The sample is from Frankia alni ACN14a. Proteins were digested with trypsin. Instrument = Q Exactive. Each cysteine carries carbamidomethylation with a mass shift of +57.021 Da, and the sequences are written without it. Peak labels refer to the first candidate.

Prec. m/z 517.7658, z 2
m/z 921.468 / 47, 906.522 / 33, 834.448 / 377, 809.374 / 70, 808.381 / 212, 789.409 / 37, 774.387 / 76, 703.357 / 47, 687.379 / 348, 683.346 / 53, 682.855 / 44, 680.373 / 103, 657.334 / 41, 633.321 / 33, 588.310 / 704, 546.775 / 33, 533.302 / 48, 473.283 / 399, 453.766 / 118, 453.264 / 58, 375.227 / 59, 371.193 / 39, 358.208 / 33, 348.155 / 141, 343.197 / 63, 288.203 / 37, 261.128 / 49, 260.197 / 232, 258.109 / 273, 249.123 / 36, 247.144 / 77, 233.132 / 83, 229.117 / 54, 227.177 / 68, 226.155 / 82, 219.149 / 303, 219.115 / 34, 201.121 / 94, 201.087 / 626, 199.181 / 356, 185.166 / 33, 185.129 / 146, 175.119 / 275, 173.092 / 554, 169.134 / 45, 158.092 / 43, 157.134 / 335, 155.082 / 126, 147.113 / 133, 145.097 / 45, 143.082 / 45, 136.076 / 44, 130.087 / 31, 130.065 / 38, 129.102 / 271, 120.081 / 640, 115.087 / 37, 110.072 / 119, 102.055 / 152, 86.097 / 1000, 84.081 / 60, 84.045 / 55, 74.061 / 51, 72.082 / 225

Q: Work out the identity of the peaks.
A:
  175.119 y1
  288.203 y2
  473.283 y4
  588.310 y5
  687.379 y6
  834.448 y7
  201.087 b2
  348.155 b3
  158.092 y1-NH3
  173.092 a2
  219.149 int(FV-CO)
  247.144 int(FV)
  72.082 V immonium
  84.045 E-H2O immonium
  86.097 L/I immonium
  102.055 E immonium
  120.081 F immonium

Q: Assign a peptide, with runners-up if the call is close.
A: AEFVDGQLR [0.99]

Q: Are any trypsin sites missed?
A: None.